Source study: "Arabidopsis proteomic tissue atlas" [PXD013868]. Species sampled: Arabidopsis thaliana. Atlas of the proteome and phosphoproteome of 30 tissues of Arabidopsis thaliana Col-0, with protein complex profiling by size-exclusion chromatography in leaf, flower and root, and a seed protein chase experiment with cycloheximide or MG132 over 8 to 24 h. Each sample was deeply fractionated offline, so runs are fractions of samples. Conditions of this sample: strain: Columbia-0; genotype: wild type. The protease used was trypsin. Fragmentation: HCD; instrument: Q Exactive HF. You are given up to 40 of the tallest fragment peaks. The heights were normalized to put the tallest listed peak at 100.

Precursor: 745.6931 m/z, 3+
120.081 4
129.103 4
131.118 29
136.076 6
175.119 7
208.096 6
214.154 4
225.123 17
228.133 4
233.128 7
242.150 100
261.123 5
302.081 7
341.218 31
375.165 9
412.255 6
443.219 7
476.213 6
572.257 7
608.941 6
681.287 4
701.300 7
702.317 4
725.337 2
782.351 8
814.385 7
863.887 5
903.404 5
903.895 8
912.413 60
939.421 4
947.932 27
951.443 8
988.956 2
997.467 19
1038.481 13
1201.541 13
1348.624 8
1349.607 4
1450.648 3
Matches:
#1 LQVAPYNTFYSHLEEHMR (confidence 99%)
Mods: none | Formula: C101H147N27O29S | Calculated mass: 2234.0579 Da | Intensity explained: 86% | Cleavages seen: 15 of 17 | Measured neutral mass: 2234.057 Da
Fragment ions:
immonium F 120.081
immonium Y 136.076
y1 175.119
a2 214.154
b2-NH3 225.123
int. QV 228.133
int. PY-CO 233.128
b2 242.150
int. PY 261.123
b3 341.218
int. PYN 375.165
b4 412.255
y3 443.219
int. PYNT 476.213
y4 572.257
y5 701.300
y11^2+ 725.337
y12^2+ 782.351
y6 814.385
y13^2+ 863.887
y14-H2O^2+ 903.404
y14-NH3^2+ 903.895
y14^2+ 912.413
y15-NH3^2+ 939.421
y15^2+ 947.932
y7 951.443
y16-NH3^2+ 988.956
y16^2+ 997.467
y8 1038.481
y9 1201.541
y10 1348.624